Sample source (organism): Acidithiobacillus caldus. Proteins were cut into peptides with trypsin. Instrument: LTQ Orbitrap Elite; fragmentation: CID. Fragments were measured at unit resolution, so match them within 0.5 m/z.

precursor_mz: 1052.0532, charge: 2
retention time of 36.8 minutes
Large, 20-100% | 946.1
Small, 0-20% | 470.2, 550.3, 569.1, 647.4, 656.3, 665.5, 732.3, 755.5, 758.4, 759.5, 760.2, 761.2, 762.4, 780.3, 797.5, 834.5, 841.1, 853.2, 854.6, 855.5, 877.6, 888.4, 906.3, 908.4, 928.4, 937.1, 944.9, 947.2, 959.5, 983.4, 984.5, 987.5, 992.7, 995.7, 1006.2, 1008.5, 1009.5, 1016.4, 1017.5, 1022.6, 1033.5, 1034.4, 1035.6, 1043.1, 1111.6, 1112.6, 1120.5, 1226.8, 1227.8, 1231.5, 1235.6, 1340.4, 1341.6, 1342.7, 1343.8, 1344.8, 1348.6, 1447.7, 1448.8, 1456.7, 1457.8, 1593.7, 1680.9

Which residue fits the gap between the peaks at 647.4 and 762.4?
A residue mass of 115.0, that of aspartate (D), matches the observed gap of 115.0.

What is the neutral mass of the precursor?
The neutral mass is 2102.092 Da, from (m/z − 1.00728) × 2.

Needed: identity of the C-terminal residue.
Arginine (R)

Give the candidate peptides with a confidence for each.
1) LVPLSHDDDKEVVSVHSAR [confident, 99%]

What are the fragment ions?
  470.2 y4
  656.3 y6
  755.5 y7
  854.6 y8
  983.4 y9
  1111.6 y10
  1341.6 y12
  1456.7 y13
  1593.7 y14
  797.5 y14(2+)
  841.1 y15(2+)
  946.1 y17(2+)
  647.4 b6
  762.4 b7
  1120.5 b10
  1348.6 b12
  1447.7 b13
  937.1 y17-H2O(2+)
  1043.1 precursor-H2O(2+)
  855.5 y8+i
  984.5 y9+i
  1112.6 y10+i
  1342.7 y12+i
  1448.8 b13+i
  1457.8 y13+i

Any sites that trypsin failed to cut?
Missed cleavages: 1; C-terminal to K10.

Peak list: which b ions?
b6, b7, b10, b12 and b13.

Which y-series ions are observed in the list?
y4, y6, y7, y8, y9, y10, y12, y13, y14, y15 and y17.

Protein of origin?
Large ribosomal subunit protein bL25 (rplY, A0A1E7YQ68), residues 173 to 191.